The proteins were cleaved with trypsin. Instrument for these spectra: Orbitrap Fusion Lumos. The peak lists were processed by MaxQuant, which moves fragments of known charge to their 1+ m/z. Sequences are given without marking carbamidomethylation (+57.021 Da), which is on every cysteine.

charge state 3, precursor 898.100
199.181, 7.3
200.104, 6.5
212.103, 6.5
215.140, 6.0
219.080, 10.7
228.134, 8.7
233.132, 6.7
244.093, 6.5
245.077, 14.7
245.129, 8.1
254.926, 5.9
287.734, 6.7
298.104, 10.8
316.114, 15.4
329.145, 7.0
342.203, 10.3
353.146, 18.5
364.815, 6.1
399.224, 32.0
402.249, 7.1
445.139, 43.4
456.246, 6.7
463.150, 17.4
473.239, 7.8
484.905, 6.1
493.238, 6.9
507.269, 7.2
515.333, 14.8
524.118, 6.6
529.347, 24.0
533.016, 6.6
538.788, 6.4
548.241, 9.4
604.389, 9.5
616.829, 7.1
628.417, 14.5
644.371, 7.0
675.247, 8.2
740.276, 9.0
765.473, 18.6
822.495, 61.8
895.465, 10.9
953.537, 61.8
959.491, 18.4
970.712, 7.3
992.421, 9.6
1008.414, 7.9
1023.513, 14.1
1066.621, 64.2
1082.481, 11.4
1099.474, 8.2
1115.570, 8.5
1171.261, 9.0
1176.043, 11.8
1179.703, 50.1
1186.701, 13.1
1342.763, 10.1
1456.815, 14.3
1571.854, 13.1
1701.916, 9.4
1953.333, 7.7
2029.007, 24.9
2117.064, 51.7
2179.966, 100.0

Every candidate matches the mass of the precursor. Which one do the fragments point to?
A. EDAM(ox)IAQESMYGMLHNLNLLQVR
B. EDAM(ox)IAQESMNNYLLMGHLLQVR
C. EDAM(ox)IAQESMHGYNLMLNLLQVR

Candidate B. Count the b and y ions that match: 11 for A, 18 for B and 11 for C.

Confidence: secure, 99%
Matched peaks: 402.249 -> y3, 515.333 -> y4, 628.417 -> y5, 765.473 -> y6, 822.495 -> y7, 953.537 -> y8, 1066.621 -> y9, 1179.703 -> y10, 1342.763 -> y11, 1456.815 -> y12, 1701.916 -> y14, 959.491 -> y16^2, 1023.513 -> y17^2, 2117.064 -> y18, 1115.570 -> y19^2, 245.077 -> b2, 316.114 -> b3, 463.150 -> b4, 2029.007 -> y17-17, 298.104 -> b3-18, 445.139 -> b4-18, 200.104 -> internal AQ, 219.080 -> internal AM(ox), 228.134 -> internal QV, 329.145 -> internal AQE